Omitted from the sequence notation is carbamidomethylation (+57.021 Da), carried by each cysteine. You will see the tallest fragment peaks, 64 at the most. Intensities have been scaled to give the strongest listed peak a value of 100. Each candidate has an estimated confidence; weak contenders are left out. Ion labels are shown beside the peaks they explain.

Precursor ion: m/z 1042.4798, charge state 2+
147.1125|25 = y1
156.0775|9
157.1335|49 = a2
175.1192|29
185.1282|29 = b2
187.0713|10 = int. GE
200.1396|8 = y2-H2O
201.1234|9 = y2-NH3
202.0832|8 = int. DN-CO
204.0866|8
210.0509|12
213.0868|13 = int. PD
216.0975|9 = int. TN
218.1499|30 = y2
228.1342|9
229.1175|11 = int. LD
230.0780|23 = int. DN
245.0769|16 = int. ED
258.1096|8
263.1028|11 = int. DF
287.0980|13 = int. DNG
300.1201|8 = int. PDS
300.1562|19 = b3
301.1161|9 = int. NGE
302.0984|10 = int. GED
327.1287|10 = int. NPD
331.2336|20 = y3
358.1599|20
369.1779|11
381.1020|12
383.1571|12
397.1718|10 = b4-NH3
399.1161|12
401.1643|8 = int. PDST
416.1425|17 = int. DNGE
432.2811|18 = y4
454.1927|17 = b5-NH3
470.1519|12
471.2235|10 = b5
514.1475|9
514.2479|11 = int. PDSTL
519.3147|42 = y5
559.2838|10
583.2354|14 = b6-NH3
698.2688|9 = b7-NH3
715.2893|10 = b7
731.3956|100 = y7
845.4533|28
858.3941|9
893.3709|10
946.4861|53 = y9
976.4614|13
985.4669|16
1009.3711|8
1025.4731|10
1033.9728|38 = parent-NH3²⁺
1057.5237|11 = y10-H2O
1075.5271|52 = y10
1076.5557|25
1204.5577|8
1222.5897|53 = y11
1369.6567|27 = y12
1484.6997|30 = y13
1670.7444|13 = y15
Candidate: ALDNGEDFFETNPDSTLAK
How sure: very strong
Molecular formula: C90H134N22O35
Calculated mass: 2082.9382 Da
Backbone bonds with an ion: 15 of 18
Protein match: Cytosolic Fe-S cluster assembly factor NUBP1 homolog (nubp-1, Q93459)
Observed mass: 2082.945 Da
Stretches of unproven order: A1-L2, T11-N12, P13-D14

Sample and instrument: The study covers Caenorhabditis elegans and Homo sapiens. Peptides were produced with trypsin as the protease. MS instrument: Q Exactive HF | fragmentation: HCD.